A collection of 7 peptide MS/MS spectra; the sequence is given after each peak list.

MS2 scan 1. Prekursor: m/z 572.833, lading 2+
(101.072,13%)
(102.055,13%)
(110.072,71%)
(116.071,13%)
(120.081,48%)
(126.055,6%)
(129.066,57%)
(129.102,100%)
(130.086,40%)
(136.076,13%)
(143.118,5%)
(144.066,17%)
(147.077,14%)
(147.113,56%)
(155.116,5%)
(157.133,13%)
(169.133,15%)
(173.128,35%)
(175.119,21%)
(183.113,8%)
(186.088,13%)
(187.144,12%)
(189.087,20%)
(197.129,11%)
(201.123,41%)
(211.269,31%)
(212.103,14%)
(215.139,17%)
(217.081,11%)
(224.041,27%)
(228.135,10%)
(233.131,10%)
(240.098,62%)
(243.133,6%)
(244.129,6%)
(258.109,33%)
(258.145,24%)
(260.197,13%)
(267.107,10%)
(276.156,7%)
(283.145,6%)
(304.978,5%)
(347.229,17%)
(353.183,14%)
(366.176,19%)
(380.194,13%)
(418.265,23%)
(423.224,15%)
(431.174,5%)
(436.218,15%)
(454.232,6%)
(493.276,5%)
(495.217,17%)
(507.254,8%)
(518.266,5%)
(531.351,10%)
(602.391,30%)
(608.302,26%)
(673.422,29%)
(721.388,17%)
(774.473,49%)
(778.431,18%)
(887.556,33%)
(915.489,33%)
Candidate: EQLTAAIASLK
Probability correct: 0.99
Formula: C50H89N13O17
Monoisotopic mass: 1143.6499 Da
Cleavages seen: 9 of 10
From protein: Uncharacterized protein YuaE (yuaE, O32078)
Position in protein: 106-116
Peak assignments:
(101.072,13%) imm(Q)
(102.055,13%) a1
(110.072,71%) unassigned
(116.071,13%) unassigned
(120.081,48%) unassigned
(126.055,6%) unassigned
(129.066,57%) unassigned
(129.102,100%) y1-H2O
(130.086,40%) y1-NH3
(136.076,13%) unassigned
(143.118,5%) unassigned
(144.066,17%) unassigned
(147.077,14%) unassigned
(147.113,56%) y1
(155.116,5%) unassigned
(157.133,13%) unassigned
(169.133,15%) unassigned
(173.128,35%) unassigned
(175.119,21%) unassigned
(183.113,8%) unassigned
(186.088,13%) unassigned
(187.144,12%) unassigned
(189.087,20%) unassigned
(197.129,11%) unassigned
(201.123,41%) unassigned
(211.269,31%) unassigned
(212.103,14%) unassigned
(215.139,17%) unassigned
(217.081,11%) unassigned
(224.041,27%) unassigned
(228.135,10%) unassigned
(233.131,10%) unassigned
(240.098,62%) b2-H2O
(243.133,6%) unassigned
(244.129,6%) internal-TAA
(258.109,33%) b2
(258.145,24%) unassigned
(260.197,13%) y2
(267.107,10%) unassigned
(276.156,7%) unassigned
(283.145,6%) unassigned
(304.978,5%) unassigned
(347.229,17%) y3
(353.183,14%) b3-H2O
(366.176,19%) unassigned
(380.194,13%) unassigned
(418.265,23%) y4
(423.224,15%) unassigned
(431.174,5%) unassigned
(436.218,15%) unassigned
(454.232,6%) b4-H2O
(493.276,5%) unassigned
(495.217,17%) unassigned
(507.254,8%) unassigned
(518.266,5%) unassigned
(531.351,10%) y5
(602.391,30%) y6
(608.302,26%) unassigned
(673.422,29%) y7
(721.388,17%) unassigned
(774.473,49%) y8
(778.431,18%) unassigned
(887.556,33%) y9
(915.489,33%) unassigned

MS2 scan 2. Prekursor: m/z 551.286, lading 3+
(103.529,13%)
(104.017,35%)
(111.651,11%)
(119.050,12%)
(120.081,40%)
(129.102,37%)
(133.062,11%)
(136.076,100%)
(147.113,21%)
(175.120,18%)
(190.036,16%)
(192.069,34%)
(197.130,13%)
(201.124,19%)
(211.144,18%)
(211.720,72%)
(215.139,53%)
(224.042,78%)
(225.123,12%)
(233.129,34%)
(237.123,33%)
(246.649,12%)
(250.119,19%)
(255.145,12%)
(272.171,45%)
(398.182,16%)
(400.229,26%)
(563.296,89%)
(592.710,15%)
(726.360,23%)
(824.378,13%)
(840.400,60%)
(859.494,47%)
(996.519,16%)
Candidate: NTVDLLGVNYYQPR
Probability correct: 0.90
Formula: C74H114N20O23
Monoisotopic mass: 1650.8366 Da
Cleavages seen: 6 of 13
From protein: 6-phospho-beta-glucosidase GmuD (gmuD, O05508)
Position in protein: 291-304
Peak assignments:
(103.529,13%) unassigned
(104.017,35%) unassigned
(111.651,11%) unassigned
(119.050,12%) unassigned
(120.081,40%) unassigned
(129.102,37%) unassigned
(133.062,11%) unassigned
(136.076,100%) imm(Y)
(147.113,21%) unassigned
(175.120,18%) y1
(190.036,16%) unassigned
(192.069,34%) unassigned
(197.130,13%) unassigned
(201.124,19%) unassigned
(211.144,18%) unassigned
(211.720,72%) unassigned
(215.139,53%) unassigned
(224.042,78%) unassigned
(225.123,12%) unassigned
(233.129,34%) unassigned
(237.123,33%) unassigned
(246.649,12%) unassigned
(250.119,19%) unassigned
(255.145,12%) y2-NH3
(272.171,45%) y2
(398.182,16%) unassigned
(400.229,26%) y3
(563.296,89%) y4
(592.710,15%) unassigned
(726.360,23%) y5
(824.378,13%) unassigned
(840.400,60%) y6
(859.494,47%) unassigned
(996.519,16%) unassigned

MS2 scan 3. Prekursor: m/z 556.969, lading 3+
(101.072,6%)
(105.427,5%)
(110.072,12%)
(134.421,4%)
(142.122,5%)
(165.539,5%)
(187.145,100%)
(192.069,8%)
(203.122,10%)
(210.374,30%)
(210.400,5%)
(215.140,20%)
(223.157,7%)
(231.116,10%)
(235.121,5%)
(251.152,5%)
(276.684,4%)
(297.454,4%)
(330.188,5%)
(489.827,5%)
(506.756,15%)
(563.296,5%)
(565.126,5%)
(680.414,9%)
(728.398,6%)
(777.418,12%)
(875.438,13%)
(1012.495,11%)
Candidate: TIVMVLHDLNLAC[+71.0371]R
Probability correct: 0.90
From protein: Probable siderophore transport system ATP-binding protein YusV (yusV, O32188)
Position in protein: 194-207
Peak assignments:
(101.072,6%) unassigned
(105.427,5%) unassigned
(110.072,12%) imm(H)
(134.421,4%) unassigned
(142.122,5%) unassigned
(165.539,5%) unassigned
(187.145,100%) a2
(192.069,8%) unassigned
(203.122,10%) internal-VM-CO
(210.374,30%) unassigned
(210.400,5%) unassigned
(215.140,20%) b2
(223.157,7%) internal-LH-CO
(231.116,10%) internal-VM
(235.121,5%) unassigned
(251.152,5%) internal-LH
(276.684,4%) unassigned
(297.454,4%) unassigned
(330.188,5%) internal-VMV
(489.827,5%) unassigned
(506.756,15%) y8 2+
(563.296,5%) y9 2+
(565.126,5%) unassigned
(680.414,9%) unassigned
(728.398,6%) unassigned
(777.418,12%) unassigned
(875.438,13%) y7
(1012.495,11%) y8

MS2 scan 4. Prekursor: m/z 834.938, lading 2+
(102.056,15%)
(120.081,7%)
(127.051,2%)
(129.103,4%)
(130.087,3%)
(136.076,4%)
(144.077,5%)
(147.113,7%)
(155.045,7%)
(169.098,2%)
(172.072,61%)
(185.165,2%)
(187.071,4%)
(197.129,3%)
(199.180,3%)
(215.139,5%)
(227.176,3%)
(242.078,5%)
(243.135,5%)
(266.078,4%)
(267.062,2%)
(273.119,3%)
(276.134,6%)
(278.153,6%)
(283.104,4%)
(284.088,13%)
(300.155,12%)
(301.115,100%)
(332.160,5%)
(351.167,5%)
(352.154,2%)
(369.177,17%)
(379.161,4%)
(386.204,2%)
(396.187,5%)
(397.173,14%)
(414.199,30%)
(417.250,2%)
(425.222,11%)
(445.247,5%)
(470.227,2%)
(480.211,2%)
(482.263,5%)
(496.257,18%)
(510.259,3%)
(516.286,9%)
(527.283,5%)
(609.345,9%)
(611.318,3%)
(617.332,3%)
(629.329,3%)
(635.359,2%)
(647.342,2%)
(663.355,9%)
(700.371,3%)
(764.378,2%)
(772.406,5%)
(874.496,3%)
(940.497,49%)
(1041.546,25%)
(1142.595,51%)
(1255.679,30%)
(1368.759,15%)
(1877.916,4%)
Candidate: NGELLTTPAYLAFMK
Probability correct: 0.99
Formula: C77H121N17O22S
Monoisotopic mass: 1667.8593 Da
Cleavages seen: 12 of 14
From protein: 2-dehydropantoate 2-reductase (panE, O34661)
Position in protein: 197-211
Peak assignments:
(102.056,15%) imm(E)
(120.081,7%) imm(F)
(127.051,2%) unassigned
(129.103,4%) y1-H2O
(130.087,3%) y1-NH3
(136.076,4%) imm(Y)
(144.077,5%) a2
(147.113,7%) y1
(155.045,7%) b2-NH3
(169.098,2%) internal-PA
(172.072,61%) b2
(185.165,2%) unassigned
(187.071,4%) internal-GE
(197.129,3%) internal-LT-H2O
(199.180,3%) internal-LL-CO
(215.139,5%) internal-LT
(227.176,3%) internal-LL
(242.078,5%) unassigned
(243.135,5%) internal-EL
(266.078,4%) unassigned
(267.062,2%) unassigned
(273.119,3%) a3
(276.134,6%) unassigned
(278.153,6%) y2
(283.104,4%) b3-H2O
(284.088,13%) b3-NH3
(300.155,12%) internal-GEL
(301.115,100%) b3
(332.160,5%) internal-PAY
(351.167,5%) unassigned
(352.154,2%) unassigned
(369.177,17%) unassigned
(379.161,4%) unassigned
(386.204,2%) a4
(396.187,5%) b4-H2O
(397.173,14%) b4-NH3
(414.199,30%) b4
(417.250,2%) unassigned
(425.222,11%) y3
(445.247,5%) internal-PAYL
(470.227,2%) unassigned
(480.211,2%) unassigned
(482.263,5%) unassigned
(496.257,18%) y4
(510.259,3%) b5-NH3
(516.286,9%) internal-PAYLA
(527.283,5%) b5
(609.345,9%) y5
(611.318,3%) unassigned
(617.332,3%) unassigned
(629.329,3%) unassigned
(635.359,2%) unassigned
(647.342,2%) unassigned
(663.355,9%) internal-PAYLAF
(700.371,3%) unassigned
(764.378,2%) unassigned
(772.406,5%) y6
(874.496,3%) unassigned
(940.497,49%) y8
(1041.546,25%) y9
(1142.595,51%) y10
(1255.679,30%) y11
(1368.759,15%) y12
(1877.916,4%) unassigned

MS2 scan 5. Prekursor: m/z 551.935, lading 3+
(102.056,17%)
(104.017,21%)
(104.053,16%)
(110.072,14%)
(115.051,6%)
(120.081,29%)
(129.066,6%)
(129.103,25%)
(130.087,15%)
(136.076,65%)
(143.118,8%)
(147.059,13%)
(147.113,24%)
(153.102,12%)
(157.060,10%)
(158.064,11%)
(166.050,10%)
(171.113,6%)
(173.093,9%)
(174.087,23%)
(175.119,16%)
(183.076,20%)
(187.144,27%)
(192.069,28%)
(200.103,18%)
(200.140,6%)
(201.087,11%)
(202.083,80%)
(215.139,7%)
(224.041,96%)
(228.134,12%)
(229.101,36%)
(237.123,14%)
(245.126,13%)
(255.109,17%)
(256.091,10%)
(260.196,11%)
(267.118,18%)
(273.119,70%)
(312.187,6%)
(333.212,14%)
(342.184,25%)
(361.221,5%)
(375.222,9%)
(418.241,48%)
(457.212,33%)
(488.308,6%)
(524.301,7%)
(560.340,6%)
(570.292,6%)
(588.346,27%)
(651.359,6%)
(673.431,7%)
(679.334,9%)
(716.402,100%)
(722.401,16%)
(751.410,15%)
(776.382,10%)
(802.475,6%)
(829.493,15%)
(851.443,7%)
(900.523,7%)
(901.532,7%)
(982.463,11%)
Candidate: AQPMLMGC[+71.0371]YGIGVSR
Probability correct: 0.90
From protein: Proline--tRNA ligase (proS, O31755)
Position in protein: 433-447
Peak assignments:
(102.056,17%) unassigned
(104.017,21%) unassigned
(104.053,16%) imm(M)
(110.072,14%) unassigned
(115.051,6%) unassigned
(120.081,29%) unassigned
(129.066,6%) unassigned
(129.103,25%) unassigned
(130.087,15%) unassigned
(136.076,65%) imm(Y)
(143.118,8%) unassigned
(147.059,13%) unassigned
(147.113,24%) unassigned
(153.102,12%) unassigned
(157.060,10%) unassigned
(158.064,11%) unassigned
(166.050,10%) unassigned
(171.113,6%) unassigned
(173.093,9%) unassigned
(174.087,23%) unassigned
(175.119,16%) y1
(183.076,20%) b2-NH3
(187.144,27%) unassigned
(192.069,28%) unassigned
(200.103,18%) b2
(200.140,6%) unassigned
(201.087,11%) unassigned
(202.083,80%) unassigned
(215.139,7%) unassigned
(224.041,96%) unassigned
(228.134,12%) internal-GIG
(229.101,36%) unassigned
(237.123,14%) unassigned
(245.126,13%) y2-NH3
(255.109,17%) unassigned
(256.091,10%) unassigned
(260.196,11%) unassigned
(267.118,18%) unassigned
(273.119,70%) unassigned
(312.187,6%) unassigned
(333.212,14%) unassigned
(342.184,25%) internal-PML
(361.221,5%) y3
(375.222,9%) unassigned
(418.241,48%) y4
(457.212,33%) unassigned
(488.308,6%) unassigned
(524.301,7%) unassigned
(560.340,6%) unassigned
(570.292,6%) unassigned
(588.346,27%) y6
(651.359,6%) unassigned
(673.431,7%) unassigned
(679.334,9%) unassigned
(716.402,100%) unassigned
(722.401,16%) unassigned
(751.410,15%) y7
(776.382,10%) unassigned
(802.475,6%) unassigned
(829.493,15%) unassigned
(851.443,7%) unassigned
(900.523,7%) unassigned
(901.532,7%) unassigned
(982.463,11%) unassigned

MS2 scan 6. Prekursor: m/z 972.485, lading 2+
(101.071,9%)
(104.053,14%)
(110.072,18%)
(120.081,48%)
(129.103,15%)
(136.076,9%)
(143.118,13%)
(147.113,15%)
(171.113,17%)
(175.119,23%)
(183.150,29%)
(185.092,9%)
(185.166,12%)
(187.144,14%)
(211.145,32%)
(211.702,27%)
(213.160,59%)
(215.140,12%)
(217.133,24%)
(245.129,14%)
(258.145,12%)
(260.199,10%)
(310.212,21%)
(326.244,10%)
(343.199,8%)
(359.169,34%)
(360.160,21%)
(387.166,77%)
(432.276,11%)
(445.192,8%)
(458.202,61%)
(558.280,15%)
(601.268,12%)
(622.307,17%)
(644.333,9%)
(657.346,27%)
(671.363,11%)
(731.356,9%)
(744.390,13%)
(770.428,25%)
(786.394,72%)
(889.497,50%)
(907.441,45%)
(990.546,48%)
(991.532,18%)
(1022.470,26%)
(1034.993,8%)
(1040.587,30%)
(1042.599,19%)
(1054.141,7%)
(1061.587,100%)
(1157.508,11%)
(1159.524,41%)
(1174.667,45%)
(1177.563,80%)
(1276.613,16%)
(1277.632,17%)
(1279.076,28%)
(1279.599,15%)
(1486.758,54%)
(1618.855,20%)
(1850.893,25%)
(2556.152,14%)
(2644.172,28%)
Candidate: [Gln->pyro-Glu]-QAGFAPLVSTEGEDLDAIK
Probability correct: 0.90
Formula: C86H134N20O31
Monoisotopic mass: 1942.9524 Da
Cleavages seen: 6 of 18
From protein: Transcriptional dual regulator GltC (gltC, P20668)
Position in protein: 211-229
Peak assignments:
(101.071,9%) imm(Q)
(104.053,14%) unassigned
(110.072,18%) unassigned
(120.081,48%) imm(F)
(129.103,15%) y1-H2O
(136.076,9%) unassigned
(143.118,13%) unassigned
(147.113,15%) y1
(171.113,17%) unassigned
(175.119,23%) unassigned
(183.150,29%) unassigned
(185.092,9%) unassigned
(185.166,12%) unassigned
(187.144,14%) unassigned
(211.145,32%) unassigned
(211.702,27%) unassigned
(213.160,59%) unassigned
(215.140,12%) unassigned
(217.133,24%) unassigned
(245.129,14%) unassigned
(258.145,12%) unassigned
(260.199,10%) y2
(310.212,21%) internal-PLV
(326.244,10%) unassigned
(343.199,8%) unassigned
(359.169,34%) a4
(360.160,21%) unassigned
(387.166,77%) b4
(432.276,11%) unassigned
(445.192,8%) unassigned
(458.202,61%) b5
(558.280,15%) unassigned
(601.268,12%) unassigned
(622.307,17%) unassigned
(644.333,9%) unassigned
(657.346,27%) y6-NH3
(671.363,11%) unassigned
(731.356,9%) unassigned
(744.390,13%) unassigned
(770.428,25%) unassigned
(786.394,72%) y7-NH3
(889.497,50%) unassigned
(907.441,45%) unassigned
(990.546,48%) unassigned
(991.532,18%) unassigned
(1022.470,26%) unassigned
(1034.993,8%) unassigned
(1040.587,30%) unassigned
(1042.599,19%) unassigned
(1054.141,7%) unassigned
(1061.587,100%) unassigned
(1157.508,11%) unassigned
(1159.524,41%) unassigned
(1174.667,45%) unassigned
(1177.563,80%) y11
(1276.613,16%) y12
(1277.632,17%) unassigned
(1279.076,28%) unassigned
(1279.599,15%) unassigned
(1486.758,54%) y14
(1618.855,20%) unassigned
(1850.893,25%) unassigned
(2556.152,14%) unassigned
(2644.172,28%) unassigned

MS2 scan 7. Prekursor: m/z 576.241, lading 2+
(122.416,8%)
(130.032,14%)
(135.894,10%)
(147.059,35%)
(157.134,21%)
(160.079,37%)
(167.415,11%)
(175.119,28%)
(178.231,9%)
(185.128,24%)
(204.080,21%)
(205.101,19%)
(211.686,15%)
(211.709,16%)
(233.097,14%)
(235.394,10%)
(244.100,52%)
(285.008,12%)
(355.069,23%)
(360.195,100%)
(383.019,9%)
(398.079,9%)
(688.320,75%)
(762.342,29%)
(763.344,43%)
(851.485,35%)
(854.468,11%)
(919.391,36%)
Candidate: MTGC[+71.0371]PNGC[+71.0371]AR
Probability correct: 0.90
From protein: Sulfite reductase [NADPH] hemoprotein beta-component (cysI, O32213)
Position in protein: 478-487
Peak assignments:
(122.416,8%) unassigned
(130.032,14%) unassigned
(135.894,10%) unassigned
(147.059,35%) unassigned
(157.134,21%) unassigned
(160.079,37%) unassigned
(167.415,11%) unassigned
(175.119,28%) y1
(178.231,9%) unassigned
(185.128,24%) unassigned
(204.080,21%) unassigned
(205.101,19%) a2
(211.686,15%) unassigned
(211.709,16%) unassigned
(233.097,14%) b2
(235.394,10%) unassigned
(244.100,52%) unassigned
(285.008,12%) unassigned
(355.069,23%) unassigned
(360.195,100%) unassigned
(383.019,9%) unassigned
(398.079,9%) unassigned
(688.320,75%) y6
(762.342,29%) unassigned
(763.344,43%) unassigned
(851.485,35%) unassigned
(854.468,11%) unassigned
(919.391,36%) y8

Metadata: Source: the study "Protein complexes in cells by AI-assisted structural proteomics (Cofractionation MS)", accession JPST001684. The sample was obtained from Bacillus subtilis subsp. subtilis str. 168. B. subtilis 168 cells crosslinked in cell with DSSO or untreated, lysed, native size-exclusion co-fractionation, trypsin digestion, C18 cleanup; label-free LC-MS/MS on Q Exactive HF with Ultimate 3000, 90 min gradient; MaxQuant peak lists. Enzyme: trypsin.